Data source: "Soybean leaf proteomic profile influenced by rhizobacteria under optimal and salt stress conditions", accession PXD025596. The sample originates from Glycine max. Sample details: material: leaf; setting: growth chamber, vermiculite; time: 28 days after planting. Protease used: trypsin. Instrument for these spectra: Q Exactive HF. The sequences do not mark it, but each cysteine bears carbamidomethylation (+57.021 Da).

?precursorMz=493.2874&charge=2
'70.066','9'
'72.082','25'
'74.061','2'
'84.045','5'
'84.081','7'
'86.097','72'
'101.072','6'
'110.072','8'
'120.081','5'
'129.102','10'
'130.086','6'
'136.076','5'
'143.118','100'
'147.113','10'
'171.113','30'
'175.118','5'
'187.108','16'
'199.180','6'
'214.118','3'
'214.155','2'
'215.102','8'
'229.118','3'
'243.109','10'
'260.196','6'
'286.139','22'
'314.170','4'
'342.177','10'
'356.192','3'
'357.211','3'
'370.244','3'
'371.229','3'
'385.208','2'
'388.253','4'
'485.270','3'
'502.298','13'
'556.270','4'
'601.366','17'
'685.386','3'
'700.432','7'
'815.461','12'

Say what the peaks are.
143.118 -> a2, 86.097 -> imm(L/I), 171.113 -> b2, 72.082 -> imm(V), 286.139 -> b3, 601.366 -> y5, 187.108 -> DV-CO internal, 502.298 -> y4, 815.461 -> y7, 243.109 -> NQ internal, 342.177 -> VNQ internal, 147.113 -> y1, 129.102 -> y1-H2O, 215.102 -> DV internal, 84.081 -> imm(K-NH3), 700.432 -> y6, 130.086 -> y1-NH3, 260.196 -> y2, 101.072 -> imm(Q), 84.045 -> imm(Q-NH3), 314.170 -> DVV internal, 388.253 -> y3, 485.270 -> y4-NH3, 229.118 -> LD internal, 214.118 -> VN internal, 370.244 -> y3-H2O, 357.211 -> a4, 356.192 -> NQI internal, 371.229 -> y3-NH3, 385.208 -> b4

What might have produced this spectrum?
GLDVVNQIK
Match confidence: secure

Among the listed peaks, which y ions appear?
y1, y2, y3, y4, y5, y6 and y7.